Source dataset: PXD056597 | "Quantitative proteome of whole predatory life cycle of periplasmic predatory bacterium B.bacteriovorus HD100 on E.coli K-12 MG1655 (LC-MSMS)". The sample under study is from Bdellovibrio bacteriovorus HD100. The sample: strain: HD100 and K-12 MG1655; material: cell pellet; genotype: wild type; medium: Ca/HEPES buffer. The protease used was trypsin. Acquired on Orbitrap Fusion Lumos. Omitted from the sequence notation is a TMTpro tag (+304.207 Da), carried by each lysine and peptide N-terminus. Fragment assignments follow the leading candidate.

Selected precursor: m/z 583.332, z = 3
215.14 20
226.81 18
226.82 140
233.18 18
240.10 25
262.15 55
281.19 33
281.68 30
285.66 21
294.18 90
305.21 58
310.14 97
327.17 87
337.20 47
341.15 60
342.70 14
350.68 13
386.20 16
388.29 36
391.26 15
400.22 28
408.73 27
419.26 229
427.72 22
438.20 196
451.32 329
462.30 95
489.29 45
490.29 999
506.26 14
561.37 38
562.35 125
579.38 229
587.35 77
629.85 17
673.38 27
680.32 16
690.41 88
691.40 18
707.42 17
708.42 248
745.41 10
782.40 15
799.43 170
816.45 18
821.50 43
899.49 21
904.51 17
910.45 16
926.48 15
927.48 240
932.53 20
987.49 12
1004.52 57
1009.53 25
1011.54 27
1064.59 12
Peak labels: 451.32 is y1, 579.38 is y2, 708.42 is y3, 821.50 is y4, 1064.59 is y6, 629.85 is y8(2+), 419.26 is b1, 490.29 is b2, 587.35 is b3, 799.43 is b5, 927.48 is b6, 561.37 is y2-H2O, 562.35 is y2-NH3, 281.68 is y2-NH3(2+), 690.41 is y3-H2O, 691.40 is y3-NH3, 932.53 is y5-NH3, 782.40 is b5-NH3, 910.45 is b6-NH3, 391.26 is a1, 462.30 is a2, 899.49 is a6, 310.14 is internal PPD, 341.15 is internal PDQ, 438.20 is internal PPDQ, 680.32 is internal PPDQIE, 305.21 is intact tag
Best match: NAPPDQIEQK
Estimated probability: 0.99
Competing matches: none close
Modified residues: only the fixed ones | Molecular formula: C64[13C]14H128N16[15N]4O24 | Calculated monoisotopic mass: 1746.9761 Da | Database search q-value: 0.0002 | Protein match: ABC transporter ATP-binding protein (ssuB, Q6MJM5) | Species: Bdellovibrio bacteriovorus | Order taken from the database: none